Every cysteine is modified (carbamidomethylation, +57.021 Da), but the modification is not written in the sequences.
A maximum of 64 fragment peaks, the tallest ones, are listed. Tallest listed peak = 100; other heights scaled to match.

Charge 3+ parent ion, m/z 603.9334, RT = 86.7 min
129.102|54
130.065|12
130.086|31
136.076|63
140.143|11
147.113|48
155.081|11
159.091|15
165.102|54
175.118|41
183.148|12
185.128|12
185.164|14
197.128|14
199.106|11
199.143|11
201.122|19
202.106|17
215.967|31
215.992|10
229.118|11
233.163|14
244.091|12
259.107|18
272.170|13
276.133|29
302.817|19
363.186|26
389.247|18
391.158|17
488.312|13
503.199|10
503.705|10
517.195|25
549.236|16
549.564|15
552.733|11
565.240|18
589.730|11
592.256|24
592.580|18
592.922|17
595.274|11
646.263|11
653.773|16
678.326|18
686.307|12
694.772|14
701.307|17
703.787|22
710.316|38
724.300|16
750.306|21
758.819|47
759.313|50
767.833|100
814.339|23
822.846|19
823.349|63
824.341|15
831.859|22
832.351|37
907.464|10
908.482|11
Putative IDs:
1. FQDLGAAYEVLSDSEK plus a calcium ion in place of two protons (+37.947 Da), site not determined: probable, 90%
Organism: Mus musculus
Peak annotations:
147.113: y1
363.186: y3
565.240: y5
678.326: y6
653.773: y12^2
710.316: y13^2
767.833: y14^2
831.859: y15^2
276.133: b2
391.158: b3
129.102: y1-H2O
130.086: y1-NH3
701.307: y13-H2O^2
758.819: y14-H2O^2
759.313: y14-NH3^2
822.846: y15-H2O^2
823.349: y15-NH3^2
259.107: b2-NH3
686.307: b7-NH3
201.122: int. LS
229.118: int. DL
244.091: int. QD
136.076: Imm-Y

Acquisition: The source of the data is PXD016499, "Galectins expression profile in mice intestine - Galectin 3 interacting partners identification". Source organism: Mus musculus. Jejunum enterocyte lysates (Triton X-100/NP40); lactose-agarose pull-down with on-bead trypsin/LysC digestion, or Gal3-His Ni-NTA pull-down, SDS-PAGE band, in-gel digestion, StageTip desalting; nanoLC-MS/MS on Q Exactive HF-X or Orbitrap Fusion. Experimental condition: strain: C57BL/6; material: jejunum enterocytes. Protease: trypsin. The experiment used HCD for fragmentation.